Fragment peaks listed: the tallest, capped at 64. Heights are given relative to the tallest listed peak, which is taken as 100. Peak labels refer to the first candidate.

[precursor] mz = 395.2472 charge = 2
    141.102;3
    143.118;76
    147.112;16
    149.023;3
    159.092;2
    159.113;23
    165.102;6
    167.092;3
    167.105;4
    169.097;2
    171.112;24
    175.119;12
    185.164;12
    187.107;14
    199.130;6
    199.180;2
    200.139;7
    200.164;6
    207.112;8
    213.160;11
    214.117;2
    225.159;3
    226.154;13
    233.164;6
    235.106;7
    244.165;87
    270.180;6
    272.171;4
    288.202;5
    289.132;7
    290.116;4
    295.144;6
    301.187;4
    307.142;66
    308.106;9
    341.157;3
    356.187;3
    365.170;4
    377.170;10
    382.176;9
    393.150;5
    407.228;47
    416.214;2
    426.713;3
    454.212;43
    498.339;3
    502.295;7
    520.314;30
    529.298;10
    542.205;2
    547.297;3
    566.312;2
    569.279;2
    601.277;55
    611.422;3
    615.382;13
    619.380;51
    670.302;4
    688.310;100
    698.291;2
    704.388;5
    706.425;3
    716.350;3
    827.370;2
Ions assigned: 147.112 y1 +K, 244.165 y2 +P, 407.228 y3 +Y, 520.314 y4 +I, 619.380 y5 +V, 171.112 b2 +GL, 270.180 b3 +V, 226.154 y2-H2O, 143.118 a2
Likeliest peptide: GLVIYPK
Conf.: 99%
Precursor error: +0.3 ppm; Share of listed intensity explained: 39%; Backbone bonds with an ion: 5 of 6; Protein match: Ephrin-B1 (EFNB1, P98172); Protein's organism: Homo sapiens; Precursor neutral mass: 788.480 Da; Order taken from the database: G1-L2

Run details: The sample was taken from Homo sapiens. Experimental condition: material: kidney glomeruli (laser-microdissected, FFPE biopsy); clinical group: membranous nephropathy. Protein cleavage by trypsin. The instrument was Q Exactive.